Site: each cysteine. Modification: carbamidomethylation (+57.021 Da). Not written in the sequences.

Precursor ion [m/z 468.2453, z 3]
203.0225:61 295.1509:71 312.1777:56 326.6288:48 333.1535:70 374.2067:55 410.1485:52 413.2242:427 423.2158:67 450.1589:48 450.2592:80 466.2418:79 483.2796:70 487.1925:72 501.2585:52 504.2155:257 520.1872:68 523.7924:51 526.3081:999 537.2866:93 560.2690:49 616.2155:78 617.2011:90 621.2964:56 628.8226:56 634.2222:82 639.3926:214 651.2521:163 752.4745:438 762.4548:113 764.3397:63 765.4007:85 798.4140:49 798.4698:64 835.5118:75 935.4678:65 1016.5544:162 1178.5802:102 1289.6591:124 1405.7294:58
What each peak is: 312.1777 = y2 +HR | 413.2242 = y3 +T | 526.3081 = y4 +I | 639.3926 = y5 +I | 752.4745 = y6 +L | 450.2592 = y7++ +M(ox) | 523.7924 = y8++ +F | 504.2155 = b4 | 651.2521 = b5 +M(ox) | 764.3397 = b6 +L | 295.1509 = y2-NH3 | 835.5118 = y7-CH4SO | 487.1925 = b4-NH3 | 634.2222 = b5-NH3 | 374.2067 = internal-M(ox)LI
Top candidate: NQNFM(ox)LIITHR
Certainty: high
Theoretical neutral mass: 1401.7187 Da
Intensity explained: 63%
Cleavages seen: 7 of 10
Stretches of unproven order: N1-N3, H10-R11

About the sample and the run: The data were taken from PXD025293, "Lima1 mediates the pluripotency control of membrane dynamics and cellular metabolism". The sample was obtained from Mus musculus. Recorded for this sample: treatment: proximity-dependent biotinylation of Lima1 interactors; extract: anti-biotin antibody enrichment of biotinylated peptides. For digestion, trypsin was used. What were the spectra measured on? timsTOF Pro. Where isotope peaks gave a fragment's charge, it was converted to its singly charged m/z.